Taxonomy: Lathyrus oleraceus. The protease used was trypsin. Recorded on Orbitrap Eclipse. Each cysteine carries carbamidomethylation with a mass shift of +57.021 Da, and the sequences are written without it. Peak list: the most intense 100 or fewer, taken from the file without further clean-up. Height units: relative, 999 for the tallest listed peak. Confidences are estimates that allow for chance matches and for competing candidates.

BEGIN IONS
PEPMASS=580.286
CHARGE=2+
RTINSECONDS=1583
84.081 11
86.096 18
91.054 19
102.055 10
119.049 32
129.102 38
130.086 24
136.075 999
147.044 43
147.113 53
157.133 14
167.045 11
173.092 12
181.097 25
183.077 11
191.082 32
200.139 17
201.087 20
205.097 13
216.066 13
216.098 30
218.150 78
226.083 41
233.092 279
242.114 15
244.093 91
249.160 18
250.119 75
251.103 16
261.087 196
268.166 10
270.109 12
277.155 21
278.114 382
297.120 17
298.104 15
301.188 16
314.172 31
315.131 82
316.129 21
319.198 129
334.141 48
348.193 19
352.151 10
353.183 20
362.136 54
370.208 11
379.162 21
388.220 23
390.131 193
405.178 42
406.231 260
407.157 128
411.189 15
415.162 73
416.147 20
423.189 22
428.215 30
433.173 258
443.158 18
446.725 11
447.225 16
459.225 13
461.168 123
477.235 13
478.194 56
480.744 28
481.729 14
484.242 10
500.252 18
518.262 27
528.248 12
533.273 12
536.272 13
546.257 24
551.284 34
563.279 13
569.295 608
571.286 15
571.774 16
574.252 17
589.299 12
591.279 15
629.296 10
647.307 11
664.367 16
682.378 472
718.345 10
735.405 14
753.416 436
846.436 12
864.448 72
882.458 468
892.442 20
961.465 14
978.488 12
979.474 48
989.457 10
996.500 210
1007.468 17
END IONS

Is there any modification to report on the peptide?
No modification to report.

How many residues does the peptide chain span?
It contains 10 residues.

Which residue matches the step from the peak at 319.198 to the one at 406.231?
The difference is 87.033, which corresponds to serine (S), residue mass 87.032.

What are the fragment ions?
84.081 → K-NH3 immonium
86.096 → L/I immonium
102.055 → E immonium
129.102 → y1-H2O
130.086 → y1-NH3
136.075 → Y immonium
147.113 → y1
173.092 → int TA
183.077 → int EA-H2O
200.139 → y2-H2O
201.087 → int EA
216.098 → int NE-CO
218.150 → y2
226.083 → int NE-H2O
233.092 → int YS-H2O
244.093 → int NE
249.160 → int IY-CO
250.119 → a2
251.103 → int YS
261.087 → b2-NH3
277.155 → int IY
278.114 → b2
297.120 → int NEA-H2O
301.188 → y3-H2O
314.172 → int EAI
315.131 → int NEA
319.198 → y3
334.141 → int YST-H2O
348.193 → int AIY
352.151 → int YST
379.162 → a3
388.220 → y4-H2O
390.131 → b3-NH3
406.231 → y4
407.157 → b3
423.189 → int YSTA
428.215 → int NEAI
461.168 → b4-NH3
477.235 → int EAIY
478.194 → b4
551.284 → y5-H2O
563.279 → a5
569.295 → y5
571.286 → p-H2O 2+
571.774 → p-NH3 2+
574.252 → b5-NH3
591.279 → b5
664.367 → y6-H2O
682.378 → y6
735.405 → y7-H2O
753.416 → y7
864.448 → y8-H2O
882.458 → y8
978.488 → y9-H2O
979.474 → y9-NH3
996.500 → y9

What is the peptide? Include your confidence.
YNEAIYSTAK, almost certain

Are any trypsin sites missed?
The peptide contains none.

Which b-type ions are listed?
b2, b3, b4 and b5.

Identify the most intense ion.
The peak at m/z 136.075 is the ion Y immonium, which here means the immonium ion of tyrosine.

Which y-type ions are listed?
y1, y2, y3, y4, y5, y6, y7, y8 and y9.